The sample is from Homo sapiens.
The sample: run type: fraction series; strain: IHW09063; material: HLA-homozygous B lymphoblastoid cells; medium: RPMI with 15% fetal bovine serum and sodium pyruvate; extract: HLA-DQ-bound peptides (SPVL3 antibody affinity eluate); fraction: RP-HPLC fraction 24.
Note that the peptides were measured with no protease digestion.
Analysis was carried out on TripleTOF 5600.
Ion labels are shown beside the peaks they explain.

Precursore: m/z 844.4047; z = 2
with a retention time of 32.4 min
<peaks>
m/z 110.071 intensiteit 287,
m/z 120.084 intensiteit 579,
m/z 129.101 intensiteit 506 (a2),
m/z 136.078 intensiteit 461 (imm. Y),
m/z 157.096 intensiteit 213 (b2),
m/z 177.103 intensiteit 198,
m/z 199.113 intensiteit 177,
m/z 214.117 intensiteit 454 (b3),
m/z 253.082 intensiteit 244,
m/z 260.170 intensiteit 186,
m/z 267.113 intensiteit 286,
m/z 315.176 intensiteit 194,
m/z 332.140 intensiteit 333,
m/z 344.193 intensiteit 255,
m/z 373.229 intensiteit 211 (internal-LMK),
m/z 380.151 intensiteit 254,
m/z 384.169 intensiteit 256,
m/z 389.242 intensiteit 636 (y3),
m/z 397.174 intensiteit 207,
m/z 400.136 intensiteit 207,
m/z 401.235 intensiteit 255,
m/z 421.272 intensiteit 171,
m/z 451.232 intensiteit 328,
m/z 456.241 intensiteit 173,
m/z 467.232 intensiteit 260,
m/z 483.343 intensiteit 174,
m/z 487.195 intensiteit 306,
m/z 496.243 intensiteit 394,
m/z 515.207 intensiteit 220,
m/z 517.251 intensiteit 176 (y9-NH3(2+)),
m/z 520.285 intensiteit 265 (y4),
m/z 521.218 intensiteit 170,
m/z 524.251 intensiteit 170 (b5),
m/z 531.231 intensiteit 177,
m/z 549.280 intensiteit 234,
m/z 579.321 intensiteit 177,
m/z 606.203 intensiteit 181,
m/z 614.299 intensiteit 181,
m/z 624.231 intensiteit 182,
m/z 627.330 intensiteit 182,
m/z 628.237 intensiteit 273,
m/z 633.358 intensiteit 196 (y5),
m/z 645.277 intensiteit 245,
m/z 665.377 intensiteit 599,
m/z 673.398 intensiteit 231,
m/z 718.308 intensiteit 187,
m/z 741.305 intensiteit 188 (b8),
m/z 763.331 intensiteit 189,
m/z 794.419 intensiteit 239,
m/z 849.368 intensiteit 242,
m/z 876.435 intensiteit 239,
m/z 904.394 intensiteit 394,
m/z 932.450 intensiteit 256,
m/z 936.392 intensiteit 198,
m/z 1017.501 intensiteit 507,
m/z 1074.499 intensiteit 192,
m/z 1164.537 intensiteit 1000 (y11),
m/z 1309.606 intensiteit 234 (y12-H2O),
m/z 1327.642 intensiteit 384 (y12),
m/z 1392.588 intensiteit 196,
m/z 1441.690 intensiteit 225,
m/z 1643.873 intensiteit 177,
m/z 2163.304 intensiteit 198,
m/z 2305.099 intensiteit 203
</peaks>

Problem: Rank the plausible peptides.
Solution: VGGFYGGCNEALMKLE
Chance of being right: 99%

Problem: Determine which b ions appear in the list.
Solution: b2, b3, b5 and b8.

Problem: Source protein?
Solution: Dipeptidyl peptidase 1 (CTSC, P53634), residues 348 to 363.

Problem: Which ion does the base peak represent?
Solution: The ion observed at m/z 1164.537 is y11. It represents the last 11 residues (GGCNEALMKLE), charge 1+.

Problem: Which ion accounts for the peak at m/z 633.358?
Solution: That peak, m/z 633.358, is y5: the last 5 residues (LMKLE), charge 1+.